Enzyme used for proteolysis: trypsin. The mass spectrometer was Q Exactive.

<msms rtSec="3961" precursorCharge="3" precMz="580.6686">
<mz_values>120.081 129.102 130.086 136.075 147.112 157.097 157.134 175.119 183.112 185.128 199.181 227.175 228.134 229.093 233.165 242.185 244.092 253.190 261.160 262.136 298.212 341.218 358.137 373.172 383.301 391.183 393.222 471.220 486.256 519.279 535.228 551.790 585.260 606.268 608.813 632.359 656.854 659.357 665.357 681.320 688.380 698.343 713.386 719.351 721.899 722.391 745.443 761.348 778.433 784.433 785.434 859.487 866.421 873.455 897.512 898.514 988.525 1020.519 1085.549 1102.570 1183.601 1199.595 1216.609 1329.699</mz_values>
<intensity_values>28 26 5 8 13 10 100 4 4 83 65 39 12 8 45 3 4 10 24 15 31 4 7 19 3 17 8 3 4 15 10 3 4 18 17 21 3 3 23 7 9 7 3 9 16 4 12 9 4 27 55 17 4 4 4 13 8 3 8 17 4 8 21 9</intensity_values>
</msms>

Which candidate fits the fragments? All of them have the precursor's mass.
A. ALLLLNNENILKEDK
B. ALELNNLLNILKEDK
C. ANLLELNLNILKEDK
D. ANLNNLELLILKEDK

The answer is A. How many b and y ions match? 18 for A, 9 for B, 7 for C and 6 for D.

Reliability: almost certain, 99%
Annotated peaks:
* 129.102 = y1-H2O+
* 130.086 = y1-NH3+
* 147.112 = y1+
* 157.134 = a2+
* 185.128 = b2+
* 199.181 = internal LL-CO
* 227.175 = internal LL
* 228.134 = internal LN
* 229.093 = internal NN
* 242.185 = internal LK
* 244.092 = internal NE
* 262.136 = y2+
* 298.212 = b3+
* 341.218 = internal LLN
* 358.137 = internal NNE
* 373.172 = y3-H2O+
* 391.183 = y3+
* 471.220 = internal LNNE
* 486.256 = y8-NH3++
* 519.279 = y4+
* 551.790 = y9++
* 608.813 = y10++
* 632.359 = y5+
* 665.357 = y11++
* 713.386 = y12-NH3++
* 721.899 = y12++
* 745.443 = y6+
* 778.433 = y13++
* 859.487 = y7+
* 988.525 = y8+
* 1085.549 = y9-NH3+
* 1102.570 = y9+
* 1199.595 = y10-NH3+
* 1216.609 = y10+
* 1329.699 = y11+